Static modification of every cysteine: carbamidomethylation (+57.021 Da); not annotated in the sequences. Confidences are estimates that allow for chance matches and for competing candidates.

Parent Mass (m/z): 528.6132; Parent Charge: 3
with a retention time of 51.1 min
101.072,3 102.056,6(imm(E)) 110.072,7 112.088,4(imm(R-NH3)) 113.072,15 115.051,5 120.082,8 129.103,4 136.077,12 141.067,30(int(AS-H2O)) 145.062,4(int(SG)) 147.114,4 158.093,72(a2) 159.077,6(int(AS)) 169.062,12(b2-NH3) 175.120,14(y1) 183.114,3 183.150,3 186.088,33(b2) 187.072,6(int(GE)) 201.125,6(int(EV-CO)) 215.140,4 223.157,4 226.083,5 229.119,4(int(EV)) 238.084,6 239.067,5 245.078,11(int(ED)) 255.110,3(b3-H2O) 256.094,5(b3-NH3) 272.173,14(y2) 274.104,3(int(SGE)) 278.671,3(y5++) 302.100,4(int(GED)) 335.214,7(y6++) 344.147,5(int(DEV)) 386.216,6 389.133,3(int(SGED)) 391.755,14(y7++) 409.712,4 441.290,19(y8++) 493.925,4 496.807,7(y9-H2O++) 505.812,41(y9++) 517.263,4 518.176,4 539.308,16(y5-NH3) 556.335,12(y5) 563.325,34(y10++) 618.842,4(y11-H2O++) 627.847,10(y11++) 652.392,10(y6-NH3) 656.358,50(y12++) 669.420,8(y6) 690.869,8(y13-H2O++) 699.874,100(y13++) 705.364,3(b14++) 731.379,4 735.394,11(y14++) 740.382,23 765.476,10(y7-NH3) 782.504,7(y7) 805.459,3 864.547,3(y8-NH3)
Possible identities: {"NASGEDEVLLGARPR": "99%"}
Molecular formula: C65H110N22O24
Theoretical neutral mass: 1582.8063 Da
Precursor error: +7.2 ppm
Intensity explained: 81%
From protein: ATP-binding cassette sub-family C member 3 (ABCC3, O15438)
Residues the ladder does not order: G11-R13

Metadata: Species sampled: Homo sapiens. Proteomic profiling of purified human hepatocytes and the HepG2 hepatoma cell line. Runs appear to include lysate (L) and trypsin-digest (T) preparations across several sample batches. Sample details: method: Q Exactive, LC-MS/MS. Peptides were generated by digestion with trypsin. Fragmentation was carried out by HCD.